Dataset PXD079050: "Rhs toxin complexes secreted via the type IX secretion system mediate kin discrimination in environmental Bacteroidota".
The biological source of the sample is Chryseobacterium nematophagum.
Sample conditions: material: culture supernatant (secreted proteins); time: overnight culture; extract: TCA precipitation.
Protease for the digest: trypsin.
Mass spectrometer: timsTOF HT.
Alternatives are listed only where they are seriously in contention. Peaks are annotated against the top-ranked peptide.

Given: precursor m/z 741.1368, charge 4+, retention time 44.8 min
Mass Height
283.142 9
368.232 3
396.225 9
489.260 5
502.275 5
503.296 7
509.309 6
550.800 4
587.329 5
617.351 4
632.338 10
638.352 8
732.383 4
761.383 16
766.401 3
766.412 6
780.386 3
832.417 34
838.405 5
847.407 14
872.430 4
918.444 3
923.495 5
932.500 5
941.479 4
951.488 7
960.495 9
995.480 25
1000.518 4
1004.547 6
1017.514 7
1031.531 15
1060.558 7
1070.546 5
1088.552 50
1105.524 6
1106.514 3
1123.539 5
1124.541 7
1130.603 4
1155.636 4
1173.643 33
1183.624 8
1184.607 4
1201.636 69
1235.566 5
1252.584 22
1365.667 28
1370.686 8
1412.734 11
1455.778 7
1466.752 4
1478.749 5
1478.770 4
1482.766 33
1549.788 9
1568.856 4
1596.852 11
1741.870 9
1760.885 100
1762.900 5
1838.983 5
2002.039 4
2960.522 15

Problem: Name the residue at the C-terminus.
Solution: R (arginine).

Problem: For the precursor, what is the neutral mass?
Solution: It is 2960.518 Da, since (m/z − 1.00728) × 4 gives that value.

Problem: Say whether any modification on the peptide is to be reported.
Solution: No, none to report.

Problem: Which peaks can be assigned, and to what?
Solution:
y4 503.296
y5 632.338
y6 761.383
y7 832.417
y8 995.480
y9 1123.539
y10 1252.584
y11 1365.667
y12 1478.749
y13 1549.788
y15 1760.885
y18 2002.039
b4 489.260
b5 617.351
b6 732.383
b7 847.407
b7+++ 283.142
b8 960.495
b9 1031.531
b10 1088.552
b11 1201.636
b13 1412.734
b15 1596.852
b17 1838.983
y9-H2O 1105.524
y9-NH3 1106.514
y10-NH3 1235.566
y13-H2O++ 766.401
y15-NH3++ 872.430
b10-H2O 1070.546
b11-H2O 1183.624
b11-NH3 1184.607
b14-NH3 1466.752
a8 932.500
a10 1060.558
a11 1173.643
a15 1568.856
internal-IPNA 396.225
internal-PNAIL 509.309
internal-PNAILE 638.352
y9 isotope 1124.541

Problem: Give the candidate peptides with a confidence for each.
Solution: HITHKDDLAGIPNAILEQYAEEAKER (confidence 0.99)

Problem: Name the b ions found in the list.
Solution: b4, b5, b6, b7, b8, b9, b10, b11, b13, b15 and b17.

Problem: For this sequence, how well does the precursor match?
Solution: With a calculated m/z of 741.1321, the error comes to +6.4 ppm.

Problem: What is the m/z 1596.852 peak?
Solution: m/z 1596.852 is labelled b15, which refers to the first 15 residues (HITHKDDLAGIPNAI), charge 1+.

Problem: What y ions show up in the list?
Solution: y4, y5, y6, y7, y8, y9, y10, y11, y12, y13, y15 and y18.